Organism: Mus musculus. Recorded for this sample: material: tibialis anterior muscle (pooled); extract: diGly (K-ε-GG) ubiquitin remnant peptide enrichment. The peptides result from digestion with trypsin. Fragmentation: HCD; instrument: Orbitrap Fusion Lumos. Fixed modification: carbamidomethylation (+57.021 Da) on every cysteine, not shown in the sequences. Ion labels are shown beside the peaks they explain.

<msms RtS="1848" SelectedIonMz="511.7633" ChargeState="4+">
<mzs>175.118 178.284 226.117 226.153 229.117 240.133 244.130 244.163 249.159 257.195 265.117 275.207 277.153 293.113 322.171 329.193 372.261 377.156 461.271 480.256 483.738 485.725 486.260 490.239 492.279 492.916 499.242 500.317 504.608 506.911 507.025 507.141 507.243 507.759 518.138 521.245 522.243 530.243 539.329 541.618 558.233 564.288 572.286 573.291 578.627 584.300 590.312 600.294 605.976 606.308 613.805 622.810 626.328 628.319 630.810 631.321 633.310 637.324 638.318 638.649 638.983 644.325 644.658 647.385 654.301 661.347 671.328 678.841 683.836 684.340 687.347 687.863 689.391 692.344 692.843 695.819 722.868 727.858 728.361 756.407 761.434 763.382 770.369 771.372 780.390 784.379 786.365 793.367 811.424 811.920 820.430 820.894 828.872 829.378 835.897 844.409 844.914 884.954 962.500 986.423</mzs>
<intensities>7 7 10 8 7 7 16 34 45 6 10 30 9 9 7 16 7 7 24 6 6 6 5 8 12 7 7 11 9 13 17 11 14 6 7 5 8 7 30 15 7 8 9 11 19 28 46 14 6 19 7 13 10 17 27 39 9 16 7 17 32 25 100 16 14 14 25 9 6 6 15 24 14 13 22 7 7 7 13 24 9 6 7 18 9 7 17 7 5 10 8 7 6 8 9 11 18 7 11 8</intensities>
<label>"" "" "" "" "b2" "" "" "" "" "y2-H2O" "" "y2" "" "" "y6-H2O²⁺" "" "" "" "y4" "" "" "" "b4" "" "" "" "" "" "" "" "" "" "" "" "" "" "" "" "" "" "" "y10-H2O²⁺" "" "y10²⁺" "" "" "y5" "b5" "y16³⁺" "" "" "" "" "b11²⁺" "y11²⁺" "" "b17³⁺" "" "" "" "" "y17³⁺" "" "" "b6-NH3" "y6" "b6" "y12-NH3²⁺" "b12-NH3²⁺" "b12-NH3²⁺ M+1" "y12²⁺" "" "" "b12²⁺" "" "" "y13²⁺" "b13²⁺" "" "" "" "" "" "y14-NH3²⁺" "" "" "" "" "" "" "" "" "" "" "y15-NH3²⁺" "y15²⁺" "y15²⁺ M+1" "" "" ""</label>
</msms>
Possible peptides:
1. LDKENAIDRAEQAEADKK, low
2. LDKENALDRAEQAEADKK, low
Precursor neutral mass: 2043.024 Da